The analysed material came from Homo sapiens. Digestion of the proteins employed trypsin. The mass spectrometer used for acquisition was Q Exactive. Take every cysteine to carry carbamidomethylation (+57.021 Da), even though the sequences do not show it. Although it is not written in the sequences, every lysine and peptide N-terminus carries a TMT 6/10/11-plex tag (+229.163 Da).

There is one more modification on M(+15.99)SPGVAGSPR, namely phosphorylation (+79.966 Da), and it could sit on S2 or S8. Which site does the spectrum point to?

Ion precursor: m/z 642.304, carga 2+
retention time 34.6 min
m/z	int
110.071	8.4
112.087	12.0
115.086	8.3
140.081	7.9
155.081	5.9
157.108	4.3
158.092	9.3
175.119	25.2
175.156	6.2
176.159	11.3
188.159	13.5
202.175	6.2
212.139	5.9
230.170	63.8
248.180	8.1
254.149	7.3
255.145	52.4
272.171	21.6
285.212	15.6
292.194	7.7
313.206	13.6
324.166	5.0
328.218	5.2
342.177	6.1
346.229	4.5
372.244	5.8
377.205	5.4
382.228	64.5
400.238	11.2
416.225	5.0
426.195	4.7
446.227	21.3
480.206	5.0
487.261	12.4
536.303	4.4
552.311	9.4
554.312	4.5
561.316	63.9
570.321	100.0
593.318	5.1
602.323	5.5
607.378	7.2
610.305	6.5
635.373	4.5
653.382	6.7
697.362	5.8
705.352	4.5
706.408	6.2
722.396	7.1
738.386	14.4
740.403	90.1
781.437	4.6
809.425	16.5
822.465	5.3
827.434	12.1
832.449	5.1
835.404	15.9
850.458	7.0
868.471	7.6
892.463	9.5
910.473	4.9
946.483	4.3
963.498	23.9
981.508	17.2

Site assignment: S2 (M(+15.99)S(+79.97)PGVAGSPR). The observation of y_4 at 416.225, y_5 at 487.261 and y_8 at 740.403 is consistent with S2 and inconsistent with S8.

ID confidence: almost certain
Peak assignments: immonium R-NH3 = 112.09 | y_1-H2O = 157.11 | y_1-NH3 = 158.09 | y_1 = 175.12 | tag ion = 230.17 | internal PGV = 254.15 | y_2-NH3 = 255.15 | y_2 = 272.17 | y_3-NH3 = 342.18 | b_1 = 377.21 | y_4 = 416.23 | b_2-H3PO4 = 446.23 | b_2-CH4SO = 480.21 | y_5 = 487.26 | p-H3PO4 2+ = 593.32 | p-CH4SO 2+ = 610.31 | y_8-H2O = 722.40 | y_8 = 740.40 | y_9-H3PO4 = 809.43 | b_7-H3PO4 = 827.43